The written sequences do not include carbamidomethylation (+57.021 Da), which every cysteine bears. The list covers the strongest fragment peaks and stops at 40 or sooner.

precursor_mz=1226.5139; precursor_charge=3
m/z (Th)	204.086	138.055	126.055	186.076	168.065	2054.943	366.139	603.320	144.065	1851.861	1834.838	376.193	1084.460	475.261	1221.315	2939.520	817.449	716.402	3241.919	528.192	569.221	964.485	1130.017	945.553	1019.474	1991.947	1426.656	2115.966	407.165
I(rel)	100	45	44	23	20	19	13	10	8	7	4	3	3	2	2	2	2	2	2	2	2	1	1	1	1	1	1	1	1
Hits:
#1 WTNDLGSN[Glycan:HexNAc5Hex5]M[Oxidation]TIGAVNSR, 90%
Molecular formula: C146H237N29O78S
Precursor error: +0.2 ppm
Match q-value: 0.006
Protein match: Avidin (AVD, P02701)
Residues the ladder does not order: W1-N8, G12-A13, N15-R17
Fragment assignments:
204.086,oxonium HexNAc
138.055,oxonium HexNAc fragment
186.076,oxonium HexNAc-H2O
168.065,oxonium HexNAc-2H2O
2054.943,Y1
366.139,oxonium HexHexNAc
603.320,y6
144.065,oxonium HexNAc fragment
1851.861,Y0
376.193,y3
475.261,y4
817.449,y8
716.402,y7
528.192,oxonium Hex2HexNAc
964.485,y9

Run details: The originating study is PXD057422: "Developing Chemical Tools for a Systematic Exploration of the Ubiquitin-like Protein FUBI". The sample was obtained from Homo sapiens. The proteins underwent trypsin digestion. MS instrument: Orbitrap Exploris 480. Fragment peaks have been charge-reduced to 1+ wherever their charge could be determined.